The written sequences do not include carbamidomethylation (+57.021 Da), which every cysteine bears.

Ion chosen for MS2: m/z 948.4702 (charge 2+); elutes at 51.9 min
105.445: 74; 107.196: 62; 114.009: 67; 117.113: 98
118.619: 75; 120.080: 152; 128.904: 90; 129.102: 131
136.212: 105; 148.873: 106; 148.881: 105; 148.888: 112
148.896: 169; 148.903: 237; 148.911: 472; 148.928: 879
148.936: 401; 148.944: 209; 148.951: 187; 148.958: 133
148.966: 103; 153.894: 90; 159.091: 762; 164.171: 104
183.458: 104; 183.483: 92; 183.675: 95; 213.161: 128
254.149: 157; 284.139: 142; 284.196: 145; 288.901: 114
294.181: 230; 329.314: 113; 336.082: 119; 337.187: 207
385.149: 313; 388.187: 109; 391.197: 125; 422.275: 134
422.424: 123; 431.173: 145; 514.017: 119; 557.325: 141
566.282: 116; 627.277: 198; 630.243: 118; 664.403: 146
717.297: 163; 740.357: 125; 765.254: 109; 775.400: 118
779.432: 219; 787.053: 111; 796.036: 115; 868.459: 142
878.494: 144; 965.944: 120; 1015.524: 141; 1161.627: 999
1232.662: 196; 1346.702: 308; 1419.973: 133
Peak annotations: 294.181: y_2; 422.275: y_3; 664.403: y_5; 779.432: y_6; 878.494: y_7; 1161.627: y_9; 1232.662: y_10; 1346.702: y_11; 129.102: y_1-H2O; 385.149: b_3-H2O; 717.297: b_6-H2O; 627.277: PWVDE internal; 740.357: PWVDEL internal; 120.080: immonium F; 159.091: immonium W
Possible sequences:
  ESWFNAPWVDELKFK [secure, 99%]
Modified residues: none
Intensity explained: 37%
Bond coverage: 8 of 14
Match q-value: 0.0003
Measured neutral mass: 1894.926 Da
Order not fixed by the main ion series: E1-F4, P7-W8, E11-L12, F14-K15

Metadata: The sample was sourced from Prevotella intermedia ATCC 25611 = DSM 20706. Sample conditions: strain: ATCC 25611. Enzyme used for proteolysis: trypsin. Acquisition was done on Orbitrap Fusion Lumos.